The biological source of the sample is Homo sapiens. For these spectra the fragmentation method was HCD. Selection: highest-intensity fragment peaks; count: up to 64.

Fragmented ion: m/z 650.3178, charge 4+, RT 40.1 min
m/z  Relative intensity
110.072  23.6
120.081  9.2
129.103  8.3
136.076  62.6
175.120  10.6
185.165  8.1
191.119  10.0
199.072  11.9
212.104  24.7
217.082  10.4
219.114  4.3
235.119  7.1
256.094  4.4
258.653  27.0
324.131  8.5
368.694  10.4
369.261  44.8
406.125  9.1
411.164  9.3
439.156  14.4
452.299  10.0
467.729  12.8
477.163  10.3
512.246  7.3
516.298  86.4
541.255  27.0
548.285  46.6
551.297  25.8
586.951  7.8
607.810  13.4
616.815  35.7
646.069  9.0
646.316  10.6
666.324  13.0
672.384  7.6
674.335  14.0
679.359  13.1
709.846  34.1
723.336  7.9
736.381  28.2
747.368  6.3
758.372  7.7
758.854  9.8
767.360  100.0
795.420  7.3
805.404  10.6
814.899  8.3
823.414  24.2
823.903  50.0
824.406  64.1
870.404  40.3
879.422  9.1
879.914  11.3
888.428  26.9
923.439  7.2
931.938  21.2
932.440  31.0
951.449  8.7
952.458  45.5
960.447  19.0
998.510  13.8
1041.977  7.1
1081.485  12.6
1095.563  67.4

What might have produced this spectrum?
{"RVLM(ox)YGSELDADHPGFKDNVYR": "almost certain, 99%"}

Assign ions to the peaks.
175.120  y1
551.297  y4
666.324  y5
998.510  y8
1095.563  y9
548.285  y9++
616.815  y10++
674.335  y11++
709.846  y12++
767.360  y13++
823.903  y14++
888.428  y15++
931.938  y16++
960.447  y17++
1041.977  y18++
369.261  b3
516.298  b4
258.653  b4++
679.359  b5
736.381  b6
368.694  b6++
823.414  b7
952.458  b8
607.810  y10-H2O++
758.854  y13-NH3++
814.899  y14-H2O++
879.422  y15-H2O++
879.914  y15-NH3++
951.449  y17-H2O++
120.081  b2-NH3++
452.299  b4-CH4SO
672.384  b6-CH4SO
805.404  b7-H2O
467.729  b8-H2O++
795.420  a7
646.069  precursor-NH3++++
199.072  internal SE-H2O
217.082  internal SE
235.119  internal HP
324.131  internal ADH
439.156  internal DADH
110.072  immonium H
136.076  immonium Y
646.316  precursor-NH3++++ 13C
824.406  y14++ 13C
932.440  y16++ 13C